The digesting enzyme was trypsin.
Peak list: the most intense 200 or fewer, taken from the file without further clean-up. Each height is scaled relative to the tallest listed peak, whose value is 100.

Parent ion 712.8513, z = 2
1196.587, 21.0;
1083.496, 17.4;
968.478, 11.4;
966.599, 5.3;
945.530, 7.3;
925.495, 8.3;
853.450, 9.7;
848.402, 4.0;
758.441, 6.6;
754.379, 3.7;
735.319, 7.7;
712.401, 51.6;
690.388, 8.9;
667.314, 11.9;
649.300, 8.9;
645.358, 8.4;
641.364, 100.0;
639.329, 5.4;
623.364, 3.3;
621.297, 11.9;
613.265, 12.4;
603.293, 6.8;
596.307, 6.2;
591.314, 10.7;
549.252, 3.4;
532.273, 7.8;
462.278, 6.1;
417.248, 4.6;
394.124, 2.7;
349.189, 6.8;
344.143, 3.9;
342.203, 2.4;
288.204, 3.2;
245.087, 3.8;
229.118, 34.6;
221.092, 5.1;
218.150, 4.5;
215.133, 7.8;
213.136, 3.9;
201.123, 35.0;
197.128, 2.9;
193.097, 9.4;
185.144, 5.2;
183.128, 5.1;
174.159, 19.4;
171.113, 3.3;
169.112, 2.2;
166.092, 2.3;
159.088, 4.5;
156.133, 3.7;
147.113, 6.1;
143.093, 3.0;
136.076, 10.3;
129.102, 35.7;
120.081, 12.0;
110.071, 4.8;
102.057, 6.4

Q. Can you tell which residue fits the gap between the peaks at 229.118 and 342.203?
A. Observed 113.085, residue mass 113.084, matched to leucine or isoleucine (L/I).

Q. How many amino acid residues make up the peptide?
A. Residues: 12.

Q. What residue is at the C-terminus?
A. K (lysine).

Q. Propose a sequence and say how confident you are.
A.
#1 VELDDYVELMAK, probability 99%

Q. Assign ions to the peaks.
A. y1 147.113, y2 218.150, y3 349.189, y4 462.278, y5 591.314, y6 690.388, y7 853.450, y8 968.478, y9 1083.496, y10 1196.587, b2 229.118, b3 342.203, b6 735.319, y1-H2O 129.102, a2 201.123, LDD internal 344.143, DDY internal 394.124, Imm-E 102.057, Imm-Y 136.076

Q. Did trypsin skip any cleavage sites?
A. Count: 0.

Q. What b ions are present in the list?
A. b2, b3 and b6.